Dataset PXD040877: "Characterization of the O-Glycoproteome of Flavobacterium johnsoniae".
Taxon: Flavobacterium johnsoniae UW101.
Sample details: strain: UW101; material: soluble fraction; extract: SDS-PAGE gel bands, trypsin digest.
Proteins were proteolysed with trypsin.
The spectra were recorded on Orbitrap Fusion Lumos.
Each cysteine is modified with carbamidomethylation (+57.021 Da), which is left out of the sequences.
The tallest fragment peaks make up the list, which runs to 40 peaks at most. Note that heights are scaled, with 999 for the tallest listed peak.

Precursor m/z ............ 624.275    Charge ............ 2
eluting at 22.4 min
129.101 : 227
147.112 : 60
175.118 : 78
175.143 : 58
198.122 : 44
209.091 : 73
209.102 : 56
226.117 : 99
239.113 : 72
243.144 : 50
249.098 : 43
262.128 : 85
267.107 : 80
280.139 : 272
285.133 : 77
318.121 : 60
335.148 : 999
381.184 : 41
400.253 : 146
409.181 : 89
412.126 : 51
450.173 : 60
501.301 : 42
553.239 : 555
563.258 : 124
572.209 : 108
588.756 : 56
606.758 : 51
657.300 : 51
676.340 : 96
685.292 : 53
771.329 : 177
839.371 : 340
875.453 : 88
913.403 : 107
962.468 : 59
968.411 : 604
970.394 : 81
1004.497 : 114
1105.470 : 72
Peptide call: AAHEM(diox)ILDCR
Certainty: 90%
Competing matches: none in contention
Mods: dioxidation on M5 | Share of listed intensity explained: 73% | Bond coverage: 9 of 9 | Source protein: Glycine dehydrogenase (decarboxylating) (gcvP, A5FMT0) | Location: 802-811 | Precursor neutral mass: 1246.535 Da | Order not fixed by the main ion series: none
Peaks accounted for:
| m/z | ion |
|---|---|
| 175.118 | y1 |
| 209.102 | int AH |
| 239.113 | int HE-CO |
| 249.098 | int HE-H2O |
| 262.128 | b3-H2O |
| 267.107 | int HE |
| 280.139 | b3 |
| 318.121 | y2-NH3 |
| 335.148 | y2 |
| 381.184 | a4 |
| 409.181 | b4 |
| 450.173 | y3 |
| 553.239 | y8^2 |
| 563.258 | y4 |
| 572.209 | b5 |
| 588.756 | y9^2 |
| 657.300 | a6 |
| 676.340 | y5 |
| 685.292 | b6 |
| 839.371 | y6 |
| 913.403 | b8 |
| 968.411 | y7 |
| 1105.470 | y8 |